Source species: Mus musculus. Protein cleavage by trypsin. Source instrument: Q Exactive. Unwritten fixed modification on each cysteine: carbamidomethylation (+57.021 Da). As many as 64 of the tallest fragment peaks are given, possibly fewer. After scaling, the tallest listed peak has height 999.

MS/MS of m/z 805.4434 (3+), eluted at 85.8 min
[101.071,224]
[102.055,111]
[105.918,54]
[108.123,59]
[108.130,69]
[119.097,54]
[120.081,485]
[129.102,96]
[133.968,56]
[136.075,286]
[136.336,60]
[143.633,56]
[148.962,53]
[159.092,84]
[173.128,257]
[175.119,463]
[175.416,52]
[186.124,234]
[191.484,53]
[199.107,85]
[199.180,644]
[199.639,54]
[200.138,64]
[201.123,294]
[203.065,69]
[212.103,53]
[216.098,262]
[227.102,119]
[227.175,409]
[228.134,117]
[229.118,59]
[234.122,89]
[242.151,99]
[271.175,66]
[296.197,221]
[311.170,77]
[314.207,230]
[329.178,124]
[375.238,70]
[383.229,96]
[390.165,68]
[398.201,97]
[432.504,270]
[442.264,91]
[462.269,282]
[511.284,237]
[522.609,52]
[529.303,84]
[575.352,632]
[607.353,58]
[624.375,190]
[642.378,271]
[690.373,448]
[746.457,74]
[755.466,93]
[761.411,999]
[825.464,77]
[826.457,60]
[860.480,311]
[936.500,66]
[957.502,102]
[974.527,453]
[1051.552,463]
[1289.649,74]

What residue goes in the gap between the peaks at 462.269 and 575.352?
The residue matching the gap of 113.083 is leucine or isoleucine (L/I), residue mass 113.084.

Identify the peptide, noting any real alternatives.
* IISLSQLLQEDSLNVADLSSLR (99%)

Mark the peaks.
mz,ion
175.119,y(1)
375.238,y(3)
462.269,y(4)
575.352,y(5)
690.373,y(6)
761.411,y(7)
860.480,y(8)
974.527,y(9)
1289.649,y(12)
227.175,b(2)
314.207,b(3)
642.378,b(6)
755.466,b(7)
271.175,y(2)-NH3
957.502,y(9)-NH3
296.197,b(3)-H2O
624.375,b(6)-H2O
199.180,a(2)
173.128,internal IS-CO
200.138,internal LN-CO
201.123,internal IS
203.065,internal DS
216.098,internal SQ
228.134,internal LN
229.118,internal DL
242.151,internal QL
442.264,internal LSQL
101.071,immonium Q
102.055,immonium E

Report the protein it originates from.
Proteasome activator complex subunit 2 (Psme2, P97372), residues 40 to 61.

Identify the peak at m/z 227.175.
m/z 227.175 is due to b(2), that is, the first 2 residues (II), charge 1+.